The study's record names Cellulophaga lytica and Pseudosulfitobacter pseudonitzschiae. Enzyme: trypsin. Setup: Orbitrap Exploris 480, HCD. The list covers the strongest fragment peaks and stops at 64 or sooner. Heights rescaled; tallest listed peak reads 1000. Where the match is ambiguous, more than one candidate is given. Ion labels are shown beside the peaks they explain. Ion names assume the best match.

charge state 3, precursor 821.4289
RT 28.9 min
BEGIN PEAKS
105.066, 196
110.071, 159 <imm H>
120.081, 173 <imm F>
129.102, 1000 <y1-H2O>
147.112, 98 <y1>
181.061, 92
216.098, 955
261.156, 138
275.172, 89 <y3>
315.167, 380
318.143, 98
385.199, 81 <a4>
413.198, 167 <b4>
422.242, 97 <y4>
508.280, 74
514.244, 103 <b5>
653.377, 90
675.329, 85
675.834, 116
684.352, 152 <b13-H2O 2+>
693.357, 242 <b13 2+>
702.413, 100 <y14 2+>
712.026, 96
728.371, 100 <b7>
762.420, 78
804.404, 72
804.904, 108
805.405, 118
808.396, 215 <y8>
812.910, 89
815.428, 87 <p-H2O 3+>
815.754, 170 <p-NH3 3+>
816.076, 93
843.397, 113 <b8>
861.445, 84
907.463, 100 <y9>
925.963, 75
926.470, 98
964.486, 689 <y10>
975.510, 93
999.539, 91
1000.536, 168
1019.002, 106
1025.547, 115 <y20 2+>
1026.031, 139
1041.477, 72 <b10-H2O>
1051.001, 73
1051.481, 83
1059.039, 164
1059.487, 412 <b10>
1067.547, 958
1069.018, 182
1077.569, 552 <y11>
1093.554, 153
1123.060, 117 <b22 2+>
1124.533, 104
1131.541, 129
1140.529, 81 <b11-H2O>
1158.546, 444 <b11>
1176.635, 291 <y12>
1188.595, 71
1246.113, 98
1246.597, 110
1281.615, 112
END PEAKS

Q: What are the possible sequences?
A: GFAHTTIDTDVKVIGVSNNAFGAK, 99%

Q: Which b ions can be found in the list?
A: b4, b5, b7, b8, b10, b11, b13 and b22.

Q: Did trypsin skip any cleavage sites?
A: The count is 1, after K12.

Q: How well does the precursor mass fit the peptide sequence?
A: The calculated m/z equals 821.4273; accordingly, the error equals +1.9 ppm.

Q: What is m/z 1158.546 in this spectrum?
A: Peak m/z 1158.546 -> b11: the first 11 residues (GFAHTTIDTDV), charge 1+.